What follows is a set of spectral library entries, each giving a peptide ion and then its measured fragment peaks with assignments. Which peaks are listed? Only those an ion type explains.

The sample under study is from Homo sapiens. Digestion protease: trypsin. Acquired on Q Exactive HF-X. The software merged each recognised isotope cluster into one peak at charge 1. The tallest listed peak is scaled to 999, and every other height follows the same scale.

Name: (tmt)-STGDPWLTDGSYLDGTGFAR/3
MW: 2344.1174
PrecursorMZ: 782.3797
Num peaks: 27
120.0812 286 imm. F
136.0762 409 imm. Y
158.0930 73 y1-NH3
159.0923 534 imm. W
175.1196 299 y1
197.1291 62 int LT-H2O
215.1398 55 int LT
217.0828 84 int TD
229.1304 65 y2-NH3
230.1711 812 whole tag
246.1570 45 y2
284.1403 139 int PW
317.2034 49 b1
450.2473 69 y4
475.2730 65 b3
572.2902 46 b4-H2O
590.3008 999 b4
608.3173 486 y6
687.3540 357 b5
723.3455 175 y7
836.4302 147 y8
845.4391 222 a6
873.4340 325 b6
999.4912 62 y9
1143.5482 124 y11
1258.5758 47 y12
1359.6202 72 y13
Reliability: almost certain, 99%

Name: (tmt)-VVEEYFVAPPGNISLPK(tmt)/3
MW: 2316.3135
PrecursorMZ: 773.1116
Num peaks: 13
120.0811 331 imm. F
136.0761 172 imm. Y
230.1709 999 whole tag
329.2405 78 b1
376.2768 319 y1
473.3301 431 y2
557.3516 60 b3
673.4461 113 y4
686.3930 171 b4
849.4581 253 b5
996.5266 183 b6
1095.5955 75 b7
1151.7019 226 y9
Reliability: almost certain, 99%